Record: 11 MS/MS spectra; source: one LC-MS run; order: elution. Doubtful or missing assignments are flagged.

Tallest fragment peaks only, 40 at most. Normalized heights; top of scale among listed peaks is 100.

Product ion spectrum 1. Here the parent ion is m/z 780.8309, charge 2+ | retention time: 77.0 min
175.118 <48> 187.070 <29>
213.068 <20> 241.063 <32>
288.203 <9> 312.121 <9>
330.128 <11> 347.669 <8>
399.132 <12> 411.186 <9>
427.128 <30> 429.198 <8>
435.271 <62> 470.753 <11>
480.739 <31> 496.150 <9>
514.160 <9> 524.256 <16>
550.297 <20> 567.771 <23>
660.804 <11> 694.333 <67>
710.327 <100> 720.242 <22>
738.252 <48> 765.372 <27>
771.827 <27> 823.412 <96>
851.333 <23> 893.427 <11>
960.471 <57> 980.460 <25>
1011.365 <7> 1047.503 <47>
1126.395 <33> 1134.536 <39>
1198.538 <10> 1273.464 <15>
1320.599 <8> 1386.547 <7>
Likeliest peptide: C(+39.99)PGESSHIC(+57.02)DFIR (likely, 75%); alternatively something unlisted (long shot, 25%)
What each peak is:
175.118 <48>(y1+) 187.070 <29>(internal GE)
213.068 <20>(a2+) 241.063 <32>(b2+)
288.203 <9>(y2+) 312.121 <9>(none)
330.128 <11>(none) 347.669 <8>(none)
399.132 <12>(a4+) 411.186 <9>(none)
427.128 <30>(b4+) 429.198 <8>(none)
435.271 <62>(y3+) 470.753 <11>(none)
480.739 <31>(y7++) 496.150 <9>(b5-H2O+)
514.160 <9>(b5+) 524.256 <16>(y8++)
550.297 <20>(y4+) 567.771 <23>(y9++)
660.804 <11>(y11++) 694.333 <67>(none)
710.327 <100>(y5+) 720.242 <22>(b7-H2O+)
738.252 <48>(b7+) 765.372 <27>(none)
771.827 <27>(p-H2O++) 823.412 <96>(y6+)
851.333 <23>(b8+) 893.427 <11>(none)
960.471 <57>(y7+) 980.460 <25>(none)
1011.365 <7>(b9+) 1047.503 <47>(y8+)
1126.395 <33>(b10+) 1134.536 <39>(y9+)
1198.538 <10>(none) 1273.464 <15>(b11+)
1320.599 <8>(y11+) 1386.547 <7>(b12+)

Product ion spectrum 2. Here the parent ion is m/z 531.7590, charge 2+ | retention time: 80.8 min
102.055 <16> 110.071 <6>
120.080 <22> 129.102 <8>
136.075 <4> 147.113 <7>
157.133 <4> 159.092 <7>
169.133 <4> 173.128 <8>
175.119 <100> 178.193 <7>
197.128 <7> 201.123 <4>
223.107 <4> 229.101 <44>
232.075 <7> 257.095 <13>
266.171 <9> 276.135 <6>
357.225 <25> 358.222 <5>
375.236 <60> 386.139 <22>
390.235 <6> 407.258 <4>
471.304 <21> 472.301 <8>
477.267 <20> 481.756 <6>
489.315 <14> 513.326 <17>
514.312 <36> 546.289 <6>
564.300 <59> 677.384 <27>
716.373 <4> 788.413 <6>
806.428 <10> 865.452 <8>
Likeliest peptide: C(+39.99)IELSSGSVK (likely, 75%); alternatively something unlisted (long shot, 25%)
What each peak is:
102.055 <16>(immonium E) 110.071 <6>(none)
120.080 <22>(none) 129.102 <8>(y1-H2O+)
136.075 <4>(none) 147.113 <7>(y1+)
157.133 <4>(none) 159.092 <7>(none)
169.133 <4>(none) 173.128 <8>(none)
175.119 <100>(none) 178.193 <7>(none)
197.128 <7>(none) 201.123 <4>(none)
223.107 <4>(none) 229.101 <44>(a2+)
232.075 <7>(none) 257.095 <13>(b2+)
266.171 <9>(none) 276.135 <6>(none)
357.225 <25>(none) 358.222 <5>(none)
375.236 <60>(none) 386.139 <22>(b3+)
390.235 <6>(y4+) 407.258 <4>(none)
471.304 <21>(none) 472.301 <8>(none)
477.267 <20>(y5+) 481.756 <6>(none)
489.315 <14>(none) 513.326 <17>(none)
514.312 <36>(none) 546.289 <6>(y6-H2O+)
564.300 <59>(y6+) 677.384 <27>(y7+)
716.373 <4>(none) 788.413 <6>(y8-H2O+)
806.428 <10>(y8+) 865.452 <8>(none)

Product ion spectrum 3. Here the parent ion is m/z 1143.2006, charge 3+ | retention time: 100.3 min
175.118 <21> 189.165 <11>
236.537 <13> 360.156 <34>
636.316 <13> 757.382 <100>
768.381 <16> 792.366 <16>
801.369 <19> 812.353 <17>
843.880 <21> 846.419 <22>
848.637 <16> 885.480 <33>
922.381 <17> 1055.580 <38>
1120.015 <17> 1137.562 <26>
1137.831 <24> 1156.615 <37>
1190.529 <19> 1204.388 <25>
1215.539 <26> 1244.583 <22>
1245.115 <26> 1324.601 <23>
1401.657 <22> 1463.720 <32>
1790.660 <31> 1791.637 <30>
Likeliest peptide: EGSTHNWQHITD(-18.01)QIGMFC(+57.02)FTGLKPEQVER (long shot, 25%); alternatively EGSTHNWQHIT(-18.01)DQIGMFC(+57.02)FTGLKPEQVER (long shot, 10%); alternatively something unlisted (likely, 65%)
The peaks do not settle the modification site.
What each peak is for the first candidate:
175.118 <21>(y1+) 189.165 <11>(none)
236.537 <13>(none) 360.156 <34>(none)
636.316 <13>(none) 757.382 <100>(y6+)
768.381 <16>(none) 792.366 <16>(none)
801.369 <19>(none) 812.353 <17>(none)
843.880 <21>(b15++) 846.419 <22>(none)
848.637 <16>(none) 885.480 <33>(y7+)
922.381 <17>(b8-H2O+) 1055.580 <38>(y9+)
1120.015 <17>(none) 1137.562 <26>(none)
1137.831 <24>(none) 1156.615 <37>(y10+)
1190.529 <19>(b10+) 1204.388 <25>(none)
1215.539 <26>(none) 1244.583 <22>(none)
1245.115 <26>(none) 1324.601 <23>(none)
1401.657 <22>(y23++) 1463.720 <32>(y12+)
1790.660 <31>(none) 1791.637 <30>(none)

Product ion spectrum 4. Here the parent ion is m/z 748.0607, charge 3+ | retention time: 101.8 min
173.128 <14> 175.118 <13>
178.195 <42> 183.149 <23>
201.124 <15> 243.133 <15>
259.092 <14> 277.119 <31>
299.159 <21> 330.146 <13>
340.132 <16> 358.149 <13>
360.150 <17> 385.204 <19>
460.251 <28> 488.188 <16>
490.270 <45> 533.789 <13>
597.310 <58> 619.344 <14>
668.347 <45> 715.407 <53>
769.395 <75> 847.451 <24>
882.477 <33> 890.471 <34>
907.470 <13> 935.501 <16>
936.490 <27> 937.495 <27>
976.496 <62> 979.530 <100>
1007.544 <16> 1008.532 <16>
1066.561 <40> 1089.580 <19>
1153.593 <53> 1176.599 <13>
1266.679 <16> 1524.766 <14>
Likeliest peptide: KLFETVEELSSPLTAHVT(+27.99)GR (very likely, 85%); alternatively something unlisted (long shot, 15%)
Mods: formylation on T18; Chemical formula: C99H160N26O33; Monoisotopic mass: 2241.1641 Da; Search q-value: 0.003; Protein: Retinoid isomerohydrolase (RPE65, Q16518); Protein positions: 14-33; Order not shown by the fragments: K1-T5, V17-G19
What each peak is:
173.128 <14>(internal TV-CO) 175.118 <13>(y1+)
178.195 <42>(none) 183.149 <23>(none)
201.124 <15>(internal TV) 243.133 <15>(internal EL)
259.092 <14>(internal EE) 277.119 <31>(internal FE)
299.159 <21>(y5++) 330.146 <13>(none)
340.132 <16>(none) 358.149 <13>(none)
360.150 <17>(none) 385.204 <19>(y7++)
460.251 <28>(y4+) 488.188 <16>(none)
490.270 <45>(y9++) 533.789 <13>(y10++)
597.310 <58>(y5+) 619.344 <14>(b5+)
668.347 <45>(y6+) 715.407 <53>(none)
769.395 <75>(y7+) 847.451 <24>(b7+)
882.477 <33>(y8+) 890.471 <34>(none)
907.470 <13>(none) 935.501 <16>(none)
936.490 <27>(none) 937.495 <27>(none)
976.496 <62>(b8+) 979.530 <100>(y9+)
1007.544 <16>(none) 1008.532 <16>(none)
1066.561 <40>(y10+) 1089.580 <19>(b9+)
1153.593 <53>(y11+) 1176.599 <13>(none)
1266.679 <16>(y12+) 1524.766 <14>(y14+)

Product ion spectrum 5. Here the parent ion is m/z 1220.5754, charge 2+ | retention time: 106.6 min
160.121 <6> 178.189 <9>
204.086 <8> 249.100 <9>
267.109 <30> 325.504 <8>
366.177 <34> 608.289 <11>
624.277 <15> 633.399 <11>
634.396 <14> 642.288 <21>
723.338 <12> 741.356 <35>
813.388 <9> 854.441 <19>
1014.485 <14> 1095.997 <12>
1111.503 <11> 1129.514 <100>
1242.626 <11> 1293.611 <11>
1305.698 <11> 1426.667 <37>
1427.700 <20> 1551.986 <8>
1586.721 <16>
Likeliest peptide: EHVFEVIC(+57.02)PSIPGYGFSEASSK (very likely, 90%)
Mods: carbamidomethylation on C8; Chemical formula: C110H162N26O35S; Monoisotopic mass: 2439.1417 Da; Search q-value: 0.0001; Protein: Epoxide hydrolase 1 (EPHX1, P07099); Protein positions: 175-196; Order not shown by the fragments: E1-H2, F4-E5, C8-I11, P12-F16, S17-K22
What each peak is:
160.121 <6>(none) 178.189 <9>(none)
204.086 <8>(none) 249.100 <9>(b2-H2O+)
267.109 <30>(b2+) 325.504 <8>(none)
366.177 <34>(b3+) 608.289 <11>(y6+)
624.277 <15>(b5-H2O+) 633.399 <11>(none)
634.396 <14>(none) 642.288 <21>(b5+)
723.338 <12>(b6-H2O+) 741.356 <35>(b6+)
813.388 <9>(none) 854.441 <19>(b7+)
1014.485 <14>(none) 1095.997 <12>(none)
1111.503 <11>(none) 1129.514 <100>(y11+)
1242.626 <11>(none) 1293.611 <11>(none)
1305.698 <11>(none) 1426.667 <37>(none)
1427.700 <20>(none) 1551.986 <8>(none)
1586.721 <16>(y15+)

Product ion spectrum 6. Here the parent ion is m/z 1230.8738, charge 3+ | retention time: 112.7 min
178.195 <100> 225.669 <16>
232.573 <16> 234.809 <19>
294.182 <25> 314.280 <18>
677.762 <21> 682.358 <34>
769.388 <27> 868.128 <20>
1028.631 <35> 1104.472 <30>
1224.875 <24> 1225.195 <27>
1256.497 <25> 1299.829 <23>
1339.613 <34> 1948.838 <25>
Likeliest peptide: DTQDENYFKDILSDNSGREDSENTFSPYQFK with an M+1 precursor (toss-up, 55%); alternatively something unlisted (toss-up, 45%)
What each peak is:
178.195 <100>(none) 225.669 <16>(none)
232.573 <16>(none) 234.809 <19>(none)
294.182 <25>(y2+) 314.280 <18>(none)
677.762 <21>(none) 682.358 <34>(y5+)
769.388 <27>(y6+) 868.128 <20>(none)
1028.631 <35>(none) 1104.472 <30>(y19++)
1224.875 <24>(p-NH3+++) 1225.195 <27>(none)
1256.497 <25>(b10+) 1299.829 <23>(none)
1339.613 <34>(none) 1948.838 <25>(none)

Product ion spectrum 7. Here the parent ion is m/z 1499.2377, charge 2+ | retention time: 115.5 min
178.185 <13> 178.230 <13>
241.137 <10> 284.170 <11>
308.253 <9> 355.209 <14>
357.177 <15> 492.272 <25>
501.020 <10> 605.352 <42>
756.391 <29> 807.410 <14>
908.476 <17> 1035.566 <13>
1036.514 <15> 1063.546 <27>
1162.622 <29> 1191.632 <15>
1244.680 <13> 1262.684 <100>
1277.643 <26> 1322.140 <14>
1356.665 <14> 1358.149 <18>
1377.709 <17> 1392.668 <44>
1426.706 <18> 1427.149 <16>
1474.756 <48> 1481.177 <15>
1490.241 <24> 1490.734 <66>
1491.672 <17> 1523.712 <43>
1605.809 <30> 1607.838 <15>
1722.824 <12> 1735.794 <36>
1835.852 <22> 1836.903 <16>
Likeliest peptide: VADALTNAVAHVDDMPN(+0.98)ALSALSDLHAHK (near certain, 99%)
Mods: deamidation on N17; Chemical formula: C128H205N37O44S; Monoisotopic mass: 2996.4662 Da; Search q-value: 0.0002; Protein: Hemoglobin subunit alpha (HBA1, P69905); Protein positions: 63-91; Order not shown by the fragments: V1-D3, L5-A8, V9-A10, L19-L22, S23-D24, H28-K29
What each peak is:
178.185 <13>(none) 178.230 <13>(none)
241.137 <10>(none) 284.170 <11>(y2+)
308.253 <9>(none) 355.209 <14>(y3+)
357.177 <15>(b4+) 492.272 <25>(y4+)
501.020 <10>(none) 605.352 <42>(y5+)
756.391 <29>(b8+) 807.410 <14>(y7+)
908.476 <17>(b10-H2O+) 1035.566 <13>(none)
1036.514 <15>(y19++) 1063.546 <27>(b11+)
1162.622 <29>(b12+) 1191.632 <15>(y11+)
1244.680 <13>(y12-H2O+) 1262.684 <100>(y12+)
1277.643 <26>(b13+) 1322.140 <14>(b26++)
1356.665 <14>(y26++) 1358.149 <18>(none)
1377.709 <17>(y13+) 1392.668 <44>(b14+)
1426.706 <18>(none) 1427.149 <16>(none)
1474.756 <48>(y14+) 1481.177 <15>(none)
1490.241 <24>(p-H2O++) 1490.734 <66>(p-NH3++)
1491.672 <17>(none) 1523.712 <43>(b15+)
1605.809 <30>(y15+) 1607.838 <15>(none)
1722.824 <12>(none) 1735.794 <36>(b17+)
1835.852 <22>(y17+) 1836.903 <16>(none)

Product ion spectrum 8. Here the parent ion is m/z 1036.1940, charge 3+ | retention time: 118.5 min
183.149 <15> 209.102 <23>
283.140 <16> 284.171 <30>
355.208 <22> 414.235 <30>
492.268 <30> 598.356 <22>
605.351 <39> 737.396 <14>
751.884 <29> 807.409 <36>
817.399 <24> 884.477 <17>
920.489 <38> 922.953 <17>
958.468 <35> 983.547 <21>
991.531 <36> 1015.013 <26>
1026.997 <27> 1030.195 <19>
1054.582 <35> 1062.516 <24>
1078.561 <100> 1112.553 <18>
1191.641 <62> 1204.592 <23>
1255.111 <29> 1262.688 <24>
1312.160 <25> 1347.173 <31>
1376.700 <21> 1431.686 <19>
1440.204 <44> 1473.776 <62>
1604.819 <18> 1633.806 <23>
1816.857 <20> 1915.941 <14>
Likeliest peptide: KVADALTNAVAHVD(-18.01)DMPNALSALSDLHAHK (toss-up, 45%); alternatively KVADALTNAVAHVDD(-18.01)MPNALSALSDLHAHK (toss-up, 45%)
The peaks do not settle the modification site.
Protein: Hemoglobin subunit alpha (HBA1, P69905); Protein positions: 62-91
What each peak is for the first candidate:
183.149 <15>(none) 209.102 <23>(internal AH)
283.140 <16>(internal PNA) 284.171 <30>(y2+)
355.208 <22>(y3+) 414.235 <30>(b4+)
492.268 <30>(y4+) 598.356 <22>(b6+)
605.351 <39>(y5+) 737.396 <14>(y14++)
751.884 <29>(b15++) 807.409 <36>(y7+)
817.399 <24>(b16++) 884.477 <17>(b9+)
920.489 <38>(y8+) 922.953 <17>(b18++)
958.468 <35>(b19++) 983.547 <21>(b10+)
991.531 <36>(y9+) 1015.013 <26>(b20++)
1026.997 <27>(y19++) 1030.195 <19>(p-H2O+++)
1054.582 <35>(b11+) 1062.516 <24>(y20++)
1078.561 <100>(y10+) 1112.553 <18>(none)
1191.641 <62>(b12+) 1204.592 <23>(y23++)
1255.111 <29>(y24++) 1262.688 <24>(y12+)
1312.160 <25>(none) 1347.173 <31>(y26++)
1376.700 <21>(b27++) 1431.686 <19>(y28-NH3++)
1440.204 <44>(y28++) 1473.776 <62>(y14+)
1604.819 <18>(y15+) 1633.806 <23>(b16+)
1816.857 <20>(y17+) 1915.941 <14>(b19+)

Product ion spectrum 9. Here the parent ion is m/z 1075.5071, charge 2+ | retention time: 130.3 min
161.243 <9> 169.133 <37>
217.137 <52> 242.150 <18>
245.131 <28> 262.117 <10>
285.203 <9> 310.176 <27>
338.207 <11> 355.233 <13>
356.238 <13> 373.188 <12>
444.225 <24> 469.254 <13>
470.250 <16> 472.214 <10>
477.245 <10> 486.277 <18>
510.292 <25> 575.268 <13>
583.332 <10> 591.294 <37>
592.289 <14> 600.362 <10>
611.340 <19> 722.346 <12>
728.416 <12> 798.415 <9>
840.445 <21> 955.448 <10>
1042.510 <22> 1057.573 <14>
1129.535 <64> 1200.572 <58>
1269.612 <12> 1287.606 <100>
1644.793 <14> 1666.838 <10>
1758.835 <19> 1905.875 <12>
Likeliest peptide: LMFND(-18.01)FLSASSDTQTSLYK (very likely, 85%); alternatively something unlisted (long shot, 15%)
Mods: dehydration on D5; Chemical formula: C96H144N22O32S; Monoisotopic mass: 2149.0038 Da; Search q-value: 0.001; Protein: Hydroxymethylglutaryl-CoA synthase, mitochondrial (HMGCS2, P54868); Protein positions: 315-333; Order not shown by the fragments: L1-M2, F3-L7, S11-D12, T13-Q14, S16-L17, Y18-K19
What each peak is:
161.243 <9>(none) 169.133 <37>(none)
217.137 <52>(a2+) 242.150 <18>(none)
245.131 <28>(b2+) 262.117 <10>(internal FN)
285.203 <9>(none) 310.176 <27>(y2+)
338.207 <11>(none) 355.233 <13>(none)
356.238 <13>(none) 373.188 <12>(none)
444.225 <24>(none) 469.254 <13>(none)
470.250 <16>(none) 472.214 <10>(none)
477.245 <10>(none) 486.277 <18>(none)
510.292 <25>(y4+) 575.268 <13>(none)
583.332 <10>(none) 591.294 <37>(none)
592.289 <14>(none) 600.362 <10>(none)
611.340 <19>(y5+) 722.346 <12>(none)
728.416 <12>(none) 798.415 <9>(none)
840.445 <21>(y7+) 955.448 <10>(none)
1042.510 <22>(y9+) 1057.573 <14>(none)
1129.535 <64>(y10+) 1200.572 <58>(y11+)
1269.612 <12>(none) 1287.606 <100>(y12+)
1644.793 <14>(none) 1666.838 <10>(none)
1758.835 <19>(none) 1905.875 <12>(y17+)

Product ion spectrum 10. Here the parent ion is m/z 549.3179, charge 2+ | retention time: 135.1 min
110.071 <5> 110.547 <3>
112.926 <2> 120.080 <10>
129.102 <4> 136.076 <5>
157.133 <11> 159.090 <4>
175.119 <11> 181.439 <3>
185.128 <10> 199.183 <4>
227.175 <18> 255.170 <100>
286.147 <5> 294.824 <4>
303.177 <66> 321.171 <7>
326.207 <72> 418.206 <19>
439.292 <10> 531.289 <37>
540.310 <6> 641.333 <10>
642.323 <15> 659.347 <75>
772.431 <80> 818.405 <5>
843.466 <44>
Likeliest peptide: (+27.99)-LLALQLDQR (very likely, 90%)
Mods: formylation on the N-terminus; Chemical formula: C48H84N14O15; Monoisotopic mass: 1096.6241 Da; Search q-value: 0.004; Protein: Retinol dehydrogenase 5 (RDH5, Q92781); Protein positions: 43-51; Order not shown by the fragments: L1-L2
What each peak is:
110.071 <5>(none) 110.547 <3>(none)
112.926 <2>(none) 120.080 <10>(none)
129.102 <4>(none) 136.076 <5>(none)
157.133 <11>(internal LA-CO) 159.090 <4>(none)
175.119 <11>(y1+) 181.439 <3>(none)
185.128 <10>(internal LA) 199.183 <4>(none)
227.175 <18>(a2+) 255.170 <100>(b2+)
286.147 <5>(y2-NH3+) 294.824 <4>(none)
303.177 <66>(y2+) 321.171 <7>(y5-H2O++)
326.207 <72>(b3+) 418.206 <19>(y3+)
439.292 <10>(b4+) 531.289 <37>(y4+)
540.310 <6>(p-H2O++) 641.333 <10>(y5-H2O+)
642.323 <15>(y5-NH3+) 659.347 <75>(y5+)
772.431 <80>(y6+) 818.405 <5>(none)
843.466 <44>(y7+)

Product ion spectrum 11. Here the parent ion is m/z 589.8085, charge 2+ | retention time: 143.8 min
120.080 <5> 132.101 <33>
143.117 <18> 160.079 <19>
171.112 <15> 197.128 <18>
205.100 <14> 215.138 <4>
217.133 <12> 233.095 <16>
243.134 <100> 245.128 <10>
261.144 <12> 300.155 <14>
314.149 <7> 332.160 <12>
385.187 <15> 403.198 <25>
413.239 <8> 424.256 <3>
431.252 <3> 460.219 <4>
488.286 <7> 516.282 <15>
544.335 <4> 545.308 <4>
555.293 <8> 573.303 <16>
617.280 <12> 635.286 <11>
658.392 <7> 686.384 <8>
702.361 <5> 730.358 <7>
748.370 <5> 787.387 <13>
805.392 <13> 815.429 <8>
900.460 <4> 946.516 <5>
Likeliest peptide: MTPFSAIGLEL (near certain, 99%)
Mods: none; Chemical formula: C54H87N11O16S; Monoisotopic mass: 1177.6053 Da; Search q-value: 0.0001; Protein: Calnexin (CANX, P27824); Protein positions: 416-426; Order not shown by the fragments: M1-T2, P3-A6
What each peak is:
120.080 <5>(immonium F) 132.101 <33>(y1+)
143.117 <18>(internal IG-CO) 160.079 <19>(none)
171.112 <15>(internal IG) 197.128 <18>(none)
205.100 <14>(a2+) 215.138 <4>(none)
217.133 <12>(internal PF-CO) 233.095 <16>(b2+)
243.134 <100>(y2-H2O+) 245.128 <10>(internal PF)
261.144 <12>(y2+) 300.155 <14>(internal GLE)
314.149 <7>(internal PFS-H2O) 332.160 <12>(internal PFS)
385.187 <15>(none) 403.198 <25>(internal PFSA)
413.239 <8>(y4-H2O+) 424.256 <3>(none)
431.252 <3>(y4+) 460.219 <4>(none)
488.286 <7>(none) 516.282 <15>(internal PFSAI)
544.335 <4>(y5+) 545.308 <4>(none)
555.293 <8>(none) 573.303 <16>(internal PFSAIG)
617.280 <12>(b6-H2O+) 635.286 <11>(b6+)
658.392 <7>(none) 686.384 <8>(none)
702.361 <5>(none) 730.358 <7>(b7-H2O+)
748.370 <5>(b7+) 787.387 <13>(b8-H2O+)
805.392 <13>(b8+) 815.429 <8>(none)
900.460 <4>(b9-H2O+) 946.516 <5>(y9+)

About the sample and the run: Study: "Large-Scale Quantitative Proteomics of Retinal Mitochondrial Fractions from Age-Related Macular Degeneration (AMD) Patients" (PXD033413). This sample is of Homo sapiens origin. Conditions of this sample: material: retinal pigment epithelium, organelle-enriched fraction; clinical group: no AMD (Minnesota Grading System stage 1). Peptides were generated by digestion with trypsin. The measurements were made on Orbitrap Fusion Lumos.